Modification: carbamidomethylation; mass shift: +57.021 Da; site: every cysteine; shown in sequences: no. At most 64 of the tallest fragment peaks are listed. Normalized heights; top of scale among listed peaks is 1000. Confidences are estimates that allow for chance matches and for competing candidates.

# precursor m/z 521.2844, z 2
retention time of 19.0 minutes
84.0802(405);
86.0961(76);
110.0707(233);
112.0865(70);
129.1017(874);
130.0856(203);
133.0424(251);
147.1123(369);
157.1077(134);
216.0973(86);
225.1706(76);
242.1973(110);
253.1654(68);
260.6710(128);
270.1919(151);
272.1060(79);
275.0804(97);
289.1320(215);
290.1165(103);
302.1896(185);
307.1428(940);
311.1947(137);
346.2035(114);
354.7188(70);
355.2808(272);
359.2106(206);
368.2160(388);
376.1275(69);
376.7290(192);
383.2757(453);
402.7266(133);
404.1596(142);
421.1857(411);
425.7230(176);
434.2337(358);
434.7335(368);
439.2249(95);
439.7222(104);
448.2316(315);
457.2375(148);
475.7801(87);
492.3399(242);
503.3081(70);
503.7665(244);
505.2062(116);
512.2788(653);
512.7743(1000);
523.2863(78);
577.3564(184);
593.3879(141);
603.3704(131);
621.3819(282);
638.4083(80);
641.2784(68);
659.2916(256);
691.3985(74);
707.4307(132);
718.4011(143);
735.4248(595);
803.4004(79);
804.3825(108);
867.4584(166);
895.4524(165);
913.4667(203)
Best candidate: RLLHTNCK (secure, 99%)
Elemental formula: C43H76N16O12S
Theoretical neutral mass: 1040.5549 Da
Error: -0.7 ppm
Bond coverage: 6 of 7
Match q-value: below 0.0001
Annotated peaks:
84.0802(405) <imm(K-NH3)>;
86.0961(76) <imm(L/I)>;
110.0707(233) <imm(H)>;
112.0865(70) <imm(R-NH3)>;
129.1017(874) <y1-H2O>;
130.0856(203) <y1-NH3>;
133.0424(251) <imm(C(cam))>;
147.1123(369) <y1>;
157.1077(134) <unknown>;
216.0973(86) <internal-TN>;
225.1706(76) <unknown>;
242.1973(110) <a2>;
253.1654(68) <b2-NH3>;
260.6710(128) <b4(2+)>;
270.1919(151) <b2>;
272.1060(79) <unknown>;
275.0804(97) <internal-NC>;
289.1320(215) <y2-H2O>;
290.1165(103) <y2-NH3>;
302.1896(185) <b5-H2O(2+)>;
307.1428(940) <y2>;
311.1947(137) <b5(2+)>;
346.2035(114) <unknown>;
354.7188(70) <unknown>;
355.2808(272) <a3>;
359.2106(206) <b6-H2O(2+)>;
368.2160(388) <b6(2+)>;
376.1275(69) <internal-TNC>;
376.7290(192) <unknown>;
383.2757(453) <b3>;
402.7266(133) <unknown>;
404.1596(142) <y3-NH3>;
421.1857(411) <y3>;
425.7230(176) <unknown>;
434.2337(358) <unknown>;
434.7335(368) <unknown>;
439.2249(95) <b7-H2O(2+)>;
439.7222(104) <b7-NH3(2+)>;
448.2316(315) <b7(2+)>;
457.2375(148) <unknown>;
475.7801(87) <unknown>;
492.3399(242) <unknown>;
503.3081(70) <b4-NH3>;
503.7665(244) <unknown>;
505.2062(116) <y4-NH3>;
512.2788(653) <p-H2O(2+)>;
512.7743(1000) <p-NH3(2+)>;
523.2863(78) <unknown>;
577.3564(184) <unknown>;
593.3879(141) <a5>;
603.3704(131) <b5-H2O>;
621.3819(282) <b5>;
638.4083(80) <unknown>;
641.2784(68) <y5-H2O>;
659.2916(256) <y5>;
691.3985(74) <unknown>;
707.4307(132) <a6>;
718.4011(143) <b6-NH3>;
735.4248(595) <b6>;
803.4004(79) <unknown>;
804.3825(108) <unknown>;
867.4584(166) <a7>;
895.4524(165) <b7>;
913.4667(203) <unknown>

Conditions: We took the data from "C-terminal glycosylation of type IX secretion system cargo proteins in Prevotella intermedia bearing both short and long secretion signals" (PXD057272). Biological source: Prevotella intermedia ATCC 25611 = DSM 20706. Sample details: strain: ATCC 25611; medium: brain-heart infusion and tryptic soy broth with hemin, vitamin K and cysteine; time: 24 h growth. The proteins had been digested by trypsin. The experiment used Orbitrap Fusion Lumos as its mass spectrometer.